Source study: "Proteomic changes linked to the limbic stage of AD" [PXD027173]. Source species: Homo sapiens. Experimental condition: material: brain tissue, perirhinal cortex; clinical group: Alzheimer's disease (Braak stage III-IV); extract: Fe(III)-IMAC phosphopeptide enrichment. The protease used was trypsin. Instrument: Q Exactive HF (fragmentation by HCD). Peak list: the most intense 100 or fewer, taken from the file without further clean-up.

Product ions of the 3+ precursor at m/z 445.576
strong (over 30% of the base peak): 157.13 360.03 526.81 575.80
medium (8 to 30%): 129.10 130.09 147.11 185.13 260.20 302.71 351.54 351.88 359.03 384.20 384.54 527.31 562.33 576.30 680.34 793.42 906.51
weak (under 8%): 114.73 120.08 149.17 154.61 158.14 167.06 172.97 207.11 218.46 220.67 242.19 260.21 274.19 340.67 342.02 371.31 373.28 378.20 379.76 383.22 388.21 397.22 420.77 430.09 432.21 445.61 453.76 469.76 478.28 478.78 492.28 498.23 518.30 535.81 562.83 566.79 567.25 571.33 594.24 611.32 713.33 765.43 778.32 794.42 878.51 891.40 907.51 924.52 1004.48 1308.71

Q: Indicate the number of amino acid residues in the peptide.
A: 11 residues in total.

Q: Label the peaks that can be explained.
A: 129.10 [y1-H2O], 130.09 [y1-NH3], 147.11 [y1], 157.13 [a2], 158.14 [a2 M+1], 185.13 [b2], 242.19 [y2-H2O], 260.20 [y2], 373.28 [y3], 384.20 [y9+++], 384.54 [y9+++ M+1], 420.77 [y7-H3PO4++], 469.76 [y7++], 478.28 [y8-H3PO4++], 478.78 [y8-H3PO4++ M+1], 498.23 [internal-PDRE], 526.81 [y9-H3PO4++], 527.31 [y9-H3PO4++ M+1], 562.33 [y10-H3PO4++], 562.83 [y10-H3PO4++ M+1], 566.79 [y9-H2O++], 575.80 [y9++], 576.30 [y9++ M+1], 611.32 [y10++], 778.32 [internal-PDRES[+79.9663]L]

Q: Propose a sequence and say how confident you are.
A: LAPDRES[+79.9663]LLLK (prob. 99%)